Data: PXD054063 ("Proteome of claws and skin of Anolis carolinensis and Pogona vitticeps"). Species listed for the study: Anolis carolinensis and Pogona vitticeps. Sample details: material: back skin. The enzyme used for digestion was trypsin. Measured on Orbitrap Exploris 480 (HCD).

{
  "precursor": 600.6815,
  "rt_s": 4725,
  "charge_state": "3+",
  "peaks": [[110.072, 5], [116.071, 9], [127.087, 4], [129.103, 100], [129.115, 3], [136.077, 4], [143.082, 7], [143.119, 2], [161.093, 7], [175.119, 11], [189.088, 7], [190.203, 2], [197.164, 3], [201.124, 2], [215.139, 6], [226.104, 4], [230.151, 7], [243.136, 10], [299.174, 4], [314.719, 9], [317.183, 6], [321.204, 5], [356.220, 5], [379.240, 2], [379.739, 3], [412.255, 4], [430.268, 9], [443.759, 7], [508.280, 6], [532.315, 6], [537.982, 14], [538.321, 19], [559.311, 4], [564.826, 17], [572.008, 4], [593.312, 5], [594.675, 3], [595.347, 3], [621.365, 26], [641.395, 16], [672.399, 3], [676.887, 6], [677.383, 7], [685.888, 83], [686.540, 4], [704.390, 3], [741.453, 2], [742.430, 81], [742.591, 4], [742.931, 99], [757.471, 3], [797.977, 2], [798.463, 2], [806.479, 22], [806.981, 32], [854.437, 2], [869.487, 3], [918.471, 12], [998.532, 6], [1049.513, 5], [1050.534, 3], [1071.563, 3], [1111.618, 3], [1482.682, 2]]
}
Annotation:
175.119: y1
314.719: y5(2+)
757.471: y6
379.240: y6(2+)
443.759: y7(2+)
508.280: y8(2+)
564.826: y9(2+)
621.365: y10(2+)
685.888: y11(2+)
742.430: y12(2+)
806.479: y13(2+)
189.088: b2
317.183: b3
430.268: b4
559.311: b5
672.399: b6
869.487: y7-NH3
998.532: y8-NH3
1111.618: y9-NH3
676.887: y11-H2O(2+)
299.174: b3-H2O
412.255: b4-H2O
161.093: a2
594.675: precursor-H2O(3+)
215.139: int IE-CO
230.151: int TK
243.136: int IE
356.220: int IEL
129.115: imm(R)
677.383: y11-H2O(2+) 13C
742.931: y12(2+) 13C
806.981: y13(2+) 13C
Matches:
- STKIELLEEELRLAR - 0.99
Precursor error: +4.1 ppm
Intensity explained: 66%